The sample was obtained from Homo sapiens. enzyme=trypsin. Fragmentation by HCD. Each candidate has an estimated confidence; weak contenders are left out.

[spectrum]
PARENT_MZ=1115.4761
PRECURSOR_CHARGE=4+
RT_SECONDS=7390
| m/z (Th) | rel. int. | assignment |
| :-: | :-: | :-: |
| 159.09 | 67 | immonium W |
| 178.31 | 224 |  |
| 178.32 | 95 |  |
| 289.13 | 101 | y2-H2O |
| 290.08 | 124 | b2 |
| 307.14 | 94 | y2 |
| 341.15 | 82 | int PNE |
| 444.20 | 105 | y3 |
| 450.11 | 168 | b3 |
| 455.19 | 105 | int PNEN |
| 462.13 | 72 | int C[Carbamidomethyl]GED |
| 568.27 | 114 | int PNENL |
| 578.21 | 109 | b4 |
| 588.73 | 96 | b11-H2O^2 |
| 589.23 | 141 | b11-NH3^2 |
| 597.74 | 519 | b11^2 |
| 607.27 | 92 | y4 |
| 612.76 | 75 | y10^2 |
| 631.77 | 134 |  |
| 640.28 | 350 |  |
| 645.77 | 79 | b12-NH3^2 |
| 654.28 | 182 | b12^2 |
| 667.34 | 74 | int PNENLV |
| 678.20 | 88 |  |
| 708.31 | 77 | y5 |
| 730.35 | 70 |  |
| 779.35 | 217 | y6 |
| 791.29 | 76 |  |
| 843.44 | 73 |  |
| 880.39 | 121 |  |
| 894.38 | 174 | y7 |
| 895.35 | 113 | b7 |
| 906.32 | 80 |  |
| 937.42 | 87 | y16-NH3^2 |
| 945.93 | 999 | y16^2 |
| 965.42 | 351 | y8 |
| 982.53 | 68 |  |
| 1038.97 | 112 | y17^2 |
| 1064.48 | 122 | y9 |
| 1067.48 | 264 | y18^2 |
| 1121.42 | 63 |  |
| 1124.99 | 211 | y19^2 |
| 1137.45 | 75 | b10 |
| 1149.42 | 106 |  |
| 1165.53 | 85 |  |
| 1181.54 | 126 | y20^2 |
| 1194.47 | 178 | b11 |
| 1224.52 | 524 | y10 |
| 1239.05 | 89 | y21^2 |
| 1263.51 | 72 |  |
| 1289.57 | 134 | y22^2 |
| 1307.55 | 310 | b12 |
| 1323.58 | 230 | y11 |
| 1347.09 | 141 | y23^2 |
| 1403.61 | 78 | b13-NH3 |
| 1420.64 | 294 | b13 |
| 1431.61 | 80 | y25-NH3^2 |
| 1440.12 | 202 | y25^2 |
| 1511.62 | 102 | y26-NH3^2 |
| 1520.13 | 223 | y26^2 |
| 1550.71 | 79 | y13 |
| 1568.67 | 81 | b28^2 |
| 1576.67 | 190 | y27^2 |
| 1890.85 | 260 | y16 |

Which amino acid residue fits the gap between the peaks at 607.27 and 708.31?
It works out to 101.04, which fits threonine (T) (residue mass 101.05).

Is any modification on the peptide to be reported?
Yes. Modification list: carbamidomethylation on C1, carbamidomethylation on C3, carbamidomethylation on C14, carbamidomethylation on C30, deamidation on N33 and carbamidomethylation on C38.

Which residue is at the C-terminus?
That is lysine (K).

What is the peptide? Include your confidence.
1. C[Carbamidomethyl]EC[Carbamidomethyl]KPGYAGNGIIC[Carbamidomethyl]GEDTDLDGWPNENLVC[Carbamidomethyl]VAN[Deamidated]ATYHC[Carbamidomethyl]K (prob. 99%)

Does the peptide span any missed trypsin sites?
No missed sites.

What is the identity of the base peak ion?
m/z 945.93 is identified as y16^2, representing the last 16 residues (PNENLVCVANATYHCK), charge 2+.

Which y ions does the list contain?
y2, y3, y4, y5, y6, y7, y8, y9, y10, y11, y13, y16, y17, y18, y19, y20, y21, y22, y23, y25, y26 and y27.

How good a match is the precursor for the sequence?
Calculated m/z: 1115.4762; error: -0.1 ppm.